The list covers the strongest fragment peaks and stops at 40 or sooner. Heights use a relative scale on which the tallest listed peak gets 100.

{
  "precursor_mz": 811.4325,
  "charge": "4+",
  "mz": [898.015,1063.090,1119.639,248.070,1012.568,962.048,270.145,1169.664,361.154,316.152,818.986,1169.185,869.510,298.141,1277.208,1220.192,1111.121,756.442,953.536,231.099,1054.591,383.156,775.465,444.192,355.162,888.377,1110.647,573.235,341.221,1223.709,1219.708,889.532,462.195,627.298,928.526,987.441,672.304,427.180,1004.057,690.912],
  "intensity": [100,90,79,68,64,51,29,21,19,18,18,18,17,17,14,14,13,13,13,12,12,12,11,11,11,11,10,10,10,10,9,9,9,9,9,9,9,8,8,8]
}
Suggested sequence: SC[+57.0215]LTEVDTVLTTQGTSAVRPVVTASATRPPK [very high, 99%]
Elemental formula: C137H236N40O48S | Theoretical neutral mass: 3241.6976 Da | Precursor mass error: +1.0 ppm | Explained intensity: 88% | Backbone bonds with an ion: 18 of 30 | Observed mass: 3241.701 Da
Fragment ions:
898.015: y18++
1063.090: y21++
1119.639: y22++
248.070: b2+
1012.568: y20++
962.048: y19++
361.154: b3+
316.152: int. VDT
818.986: y16++
1169.185: y23++
869.510: y17++
298.141: int. VDT-H2O
1277.208: y25++
1220.192: y24++ iso1
1111.121: y22-NH3++
756.442: y7+
953.536: y19-NH3++
231.099: int. TE
1054.591: y21-NH3++
775.465: y15++
444.192: b4-H2O+
888.377: b8-H2O+
1110.647: y22-H2O++
573.235: b5-H2O+
341.221: y3+
1223.709: y12+
1219.708: y24++
462.195: b4+
928.526: y9+
987.441: b9-H2O+
672.304: b6-H2O+
1004.057: y20-NH3++

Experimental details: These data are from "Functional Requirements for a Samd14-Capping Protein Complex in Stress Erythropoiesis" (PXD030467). Conditions of this sample: organism: Mus musculus; material: G1E-ΔEnh cells, anti-HA pulldown. Note that the instrument was Q Exactive.